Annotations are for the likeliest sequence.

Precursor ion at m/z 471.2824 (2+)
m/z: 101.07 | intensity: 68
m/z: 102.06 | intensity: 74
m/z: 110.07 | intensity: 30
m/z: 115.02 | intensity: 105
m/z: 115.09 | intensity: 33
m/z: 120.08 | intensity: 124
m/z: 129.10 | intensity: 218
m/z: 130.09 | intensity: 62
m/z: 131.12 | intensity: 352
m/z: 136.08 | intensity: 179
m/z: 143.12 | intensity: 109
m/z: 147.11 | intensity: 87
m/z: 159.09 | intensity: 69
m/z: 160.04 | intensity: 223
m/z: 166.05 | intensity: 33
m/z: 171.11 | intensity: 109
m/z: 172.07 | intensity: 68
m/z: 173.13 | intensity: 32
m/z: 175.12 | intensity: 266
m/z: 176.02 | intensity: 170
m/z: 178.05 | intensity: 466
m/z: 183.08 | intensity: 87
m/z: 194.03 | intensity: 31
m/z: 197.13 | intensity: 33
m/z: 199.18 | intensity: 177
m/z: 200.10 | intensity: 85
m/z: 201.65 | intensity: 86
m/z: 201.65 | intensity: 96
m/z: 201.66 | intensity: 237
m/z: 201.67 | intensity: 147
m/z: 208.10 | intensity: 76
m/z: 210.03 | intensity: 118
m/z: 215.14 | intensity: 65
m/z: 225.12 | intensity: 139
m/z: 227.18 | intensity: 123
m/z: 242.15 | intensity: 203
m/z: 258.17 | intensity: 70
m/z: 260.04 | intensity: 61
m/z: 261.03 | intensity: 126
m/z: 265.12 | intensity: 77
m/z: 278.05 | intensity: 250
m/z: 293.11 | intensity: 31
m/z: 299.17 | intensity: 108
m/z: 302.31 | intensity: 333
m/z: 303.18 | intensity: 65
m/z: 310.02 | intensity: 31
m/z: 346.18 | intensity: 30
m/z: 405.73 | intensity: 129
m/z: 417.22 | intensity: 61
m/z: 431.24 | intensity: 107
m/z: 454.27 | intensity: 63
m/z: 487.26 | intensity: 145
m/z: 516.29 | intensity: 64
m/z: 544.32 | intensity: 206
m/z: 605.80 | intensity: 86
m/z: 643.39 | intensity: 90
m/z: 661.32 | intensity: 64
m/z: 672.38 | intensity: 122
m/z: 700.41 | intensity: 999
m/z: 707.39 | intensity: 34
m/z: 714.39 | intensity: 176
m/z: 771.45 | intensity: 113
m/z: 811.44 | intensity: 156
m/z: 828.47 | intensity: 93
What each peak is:
175.12: y1
303.18: y2
431.24: y3
544.32: y4
643.39: y5
700.41: y6
828.47: y7
242.15: b2
299.17: b3
811.44: y7-NH3
225.12: b2-NH3
101.07: immonium Q
Possible peptides:
#1 LQGVLQQR (confidence 0.99)
Formula: C40H72N14O12; Monoisotopic mass: 940.5454 Da; Error: +5.1 ppm; Share of listed intensity explained: 30%; Bond coverage: 7 of 7; Protein: Heat shock protein 75 kDa, mitochondrial (TRAP1, Q2TBI4); Residues: 413-420; Observed mass: 940.550 Da

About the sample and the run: This one is from Bos taurus. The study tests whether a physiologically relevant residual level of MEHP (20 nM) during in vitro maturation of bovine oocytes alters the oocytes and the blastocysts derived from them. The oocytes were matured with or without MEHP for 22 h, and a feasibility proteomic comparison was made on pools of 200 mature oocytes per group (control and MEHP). The sample: material: in vitro matured oocytes (pool of 200). Enzymatic digestion was performed using trypsin. What were the spectra measured on? Q Exactive.